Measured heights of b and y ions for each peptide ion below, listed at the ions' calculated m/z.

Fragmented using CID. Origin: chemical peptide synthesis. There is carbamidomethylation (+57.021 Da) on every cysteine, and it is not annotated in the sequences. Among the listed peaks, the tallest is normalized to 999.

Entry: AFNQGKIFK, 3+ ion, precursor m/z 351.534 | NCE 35
147.113; 22 y1
219.113; 191 b2
294.181; 34 y2
296.694; 34 y5^2+
323.669; 11 b6^2+
333.156; 281 b3
360.724; 34 y6^2+
407.265; 45 y3
417.745; 517 y7^2+
491.279; 999 y8^2+
518.236; 34 b5
592.382; 45 y5

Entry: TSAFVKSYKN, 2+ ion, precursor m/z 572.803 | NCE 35
260.124; 150 b3
261.156; 100 y2
317.682; 100 b6^2+
361.198; 50 b7^2+
407.193; 350 b4
424.219; 50 y3
443.245; 799 y7^2+
478.764; 999 y8^2+
506.261; 549 b5
506.777; 899 b9^2+
511.251; 350 y4
522.280; 400 y9^2+
639.346; 649 y5
721.388; 200 b7
738.414; 450 y6
884.451; 500 b8
885.483; 649 y7
956.520; 400 y8
1012.546; 200 b9

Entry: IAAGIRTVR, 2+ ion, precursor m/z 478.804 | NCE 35
175.119; 681 y1
185.128; 376 b2
256.166; 71 b3
266.172; 24 y4^2+
274.187; 94 y2
313.187; 129 b4
322.714; 59 y5^2+
342.214; 82 b7^2+
351.224; 153 y6^2+
375.235; 282 y3
386.743; 329 y7^2+
391.748; 59 b8^2+
422.262; 999 y8^2+
426.271; 118 b5
531.336; 118 y4
582.372; 153 b6
644.420; 59 y5
683.420; 165 b7
701.442; 71 y6
772.479; 118 y7
782.488; 729 b8
843.516; 59 y8

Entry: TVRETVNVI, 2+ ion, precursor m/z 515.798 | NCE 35
201.123; 30 b2
231.170; 30 y2
345.213; 20 y3
357.224; 50 b3
400.717; 80 b7^2+
444.282; 10 y4
450.251; 999 b8^2+
587.315; 20 b5
686.383; 90 b6
800.426; 160 b7
830.473; 30 y7
899.495; 100 b8

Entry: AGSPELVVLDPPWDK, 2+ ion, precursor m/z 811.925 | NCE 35
545.272; 10 y4
555.277; 40 b6
642.325; 999 y5
654.346; 130 b7
655.853; 20 y11^2+
704.380; 170 y12^2+
747.896; 30 y13^2+
753.414; 120 b8
757.352; 210 y6
866.498; 170 b9
870.436; 130 y7
969.504; 290 y8
981.525; 589 b10
1068.572; 110 y9
1181.656; 30 y10
1361.710; 20 b13
1476.737; 10 b14

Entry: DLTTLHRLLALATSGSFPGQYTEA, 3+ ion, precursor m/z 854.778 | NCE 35
320.145; 40 y3
341.182; 10 b6^2+
475.775; 40 b8^2+
483.209; 40 y4
532.317; 50 b9^2+
544.298; 20 b5
567.835; 120 b10^2+
611.267; 30 y5
624.377; 230 b11^2+
659.896; 270 b12^2+
668.289; 70 y6
681.357; 30 b6
710.420; 200 b13^2+
753.936; 230 b14^2+
765.341; 999 y7
782.446; 320 b15^2+
825.962; 549 b16^2+
837.458; 190 b7
899.497; 789 b17^2+
912.410; 90 y8
941.489; 30 y18^2+
948.023; 60 b18^2+
950.542; 30 b8
976.534; 70 b19^2+
999.442; 110 y9
1010.018; 50 y19^2+
1040.563; 460 b20^2+
1056.463; 60 y10
1063.626; 70 b9
1066.560; 60 y20^2+
1117.084; 40 y21^2+
1122.095; 460 b21^2+
1134.663; 40 b10
1143.495; 60 y11
1167.608; 50 y22^2+
1172.618; 390 b22^2+
1237.140; 40 b23^2+
1244.543; 70 y12
1247.747; 60 b11
1315.580; 50 y13
1318.784; 10 b12
1419.832; 20 b13

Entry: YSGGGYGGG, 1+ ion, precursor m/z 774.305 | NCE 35
353.146; 200 y4
365.146; 29 b4
410.167; 143 y5
422.167; 228 b5
467.188; 185 y6
524.210; 828 y7
585.230; 999 b6
611.242; 157 y8
642.252; 385 b7
699.273; 243 b8

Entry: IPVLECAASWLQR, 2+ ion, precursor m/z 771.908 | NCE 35
303.178; 110 y2
310.213; 170 b3
416.262; 220 y3
423.297; 80 b4
496.243; 40 y8^2+
552.339; 150 b5
560.764; 10 y9^2+
602.341; 330 y4
617.306; 20 y10^2+
666.840; 80 y11^2+
689.373; 589 y5
712.370; 110 b6
715.366; 999 y12^2+
760.410; 380 y6
783.407; 70 b7
831.447; 330 y7
854.444; 190 b8
941.476; 60 b9
991.478; 649 y8
1120.520; 579 y9
1127.555; 100 b10
1233.604; 460 y10
1240.639; 50 b11
1332.673; 210 y11
1368.698; 50 b12
1429.726; 30 y12

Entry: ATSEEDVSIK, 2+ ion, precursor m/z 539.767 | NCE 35
173.092; 110 b2
260.124; 20 b3
347.229; 260 y3
389.167; 60 b4
446.297; 80 y4
453.724; 400 y8^2+
504.248; 150 y9^2+
518.209; 60 b5
561.324; 120 y5
633.236; 40 b6
690.367; 260 y6
732.305; 130 b7
819.409; 160 y7
906.441; 999 y8
932.421; 40 b9

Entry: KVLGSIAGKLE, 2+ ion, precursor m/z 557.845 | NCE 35
228.171; 140 b2
243.158; 30 b5^2+
261.145; 280 y2
341.255; 140 b3
389.239; 70 y3
398.276; 70 b4
427.777; 90 b9^2+
444.263; 40 y9^2+
446.261; 250 y4
484.319; 999 b10^2+
485.308; 100 b5
493.798; 120 y10^2+
517.298; 280 y5
598.392; 210 b6
630.382; 140 y6
669.429; 280 b7
717.414; 110 y7
726.451; 170 b8
774.436; 380 y8
854.546; 639 b9
887.520; 759 y9
967.630; 140 b10
986.588; 330 y10

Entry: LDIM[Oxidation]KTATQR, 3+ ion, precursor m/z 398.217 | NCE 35
202.616; 20 y3^2+
229.118; 220 b2
288.659; 20 y5^2+
303.178; 30 y2
342.202; 20 b3
352.706; 30 y6^2+
359.694; 30 b6^2+
404.225; 110 y3
426.224; 150 y7^2+
475.262; 70 y4
482.766; 999 y8^2+
489.238; 20 b4
540.279; 599 y9^2+
576.310; 20 y5
617.333; 30 b5
704.405; 10 y6